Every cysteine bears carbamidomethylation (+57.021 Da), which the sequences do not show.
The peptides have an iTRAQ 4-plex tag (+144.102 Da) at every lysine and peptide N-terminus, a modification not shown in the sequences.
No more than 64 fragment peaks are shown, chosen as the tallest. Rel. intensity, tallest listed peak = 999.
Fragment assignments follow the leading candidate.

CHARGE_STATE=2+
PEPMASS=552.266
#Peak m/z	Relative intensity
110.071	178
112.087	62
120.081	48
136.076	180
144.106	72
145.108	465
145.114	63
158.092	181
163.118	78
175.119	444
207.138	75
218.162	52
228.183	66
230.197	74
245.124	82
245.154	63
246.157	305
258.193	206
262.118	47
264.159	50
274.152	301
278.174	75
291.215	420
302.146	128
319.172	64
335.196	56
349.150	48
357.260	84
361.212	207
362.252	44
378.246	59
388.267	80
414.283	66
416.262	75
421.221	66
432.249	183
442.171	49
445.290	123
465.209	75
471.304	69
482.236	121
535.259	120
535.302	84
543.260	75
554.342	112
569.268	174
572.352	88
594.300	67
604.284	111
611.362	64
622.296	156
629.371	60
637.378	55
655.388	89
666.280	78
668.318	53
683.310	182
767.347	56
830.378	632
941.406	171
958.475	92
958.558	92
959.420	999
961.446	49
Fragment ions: 112.087 R-NH3 immonium; 120.081 F immonium; 136.076 Y immonium; 145.108 cleaved tag; 158.092 y1-NH3; 175.119 y1; 245.124 y2-NH3; 246.157 a1; 262.118 FN internal; 274.152 b1; 302.146 y3-NH3; 319.172 y3; 349.150 FNS internal; 421.221 b2; 465.209 y4-NH3; 482.236 y4; 535.259 b3; 543.260 precursor-H2O(2+); 569.268 y5; 594.300 a4; 604.284 b4-H2O; 622.296 b4; 666.280 y6-NH3; 683.310 y6; 767.347 b5-H2O; 830.378 y7
Match: EFNSYGSR
Confidence in the match: 99%
Mods: only the fixed ones; Chemical formula: C45[13C]3H70N13[15N]O16; Calculated mass: 1102.5165 Da; Intensity explained: 48%; Bonds covered: 6 of 7; Protein match: Cytoplasmic aconitate hydratase (Aco1, P28271); Position in protein: 705-712; Organism: Mus musculus; Order taken from the database: G6-S7

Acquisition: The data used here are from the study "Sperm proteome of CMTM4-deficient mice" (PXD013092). Organism: Mus musculus. Conditions of this sample: material: sperm; itraq mix: Cmtm4 knockout and wild type. The protein sample was treated with trypsin for digestion. The peptides were measured on Q Exactive.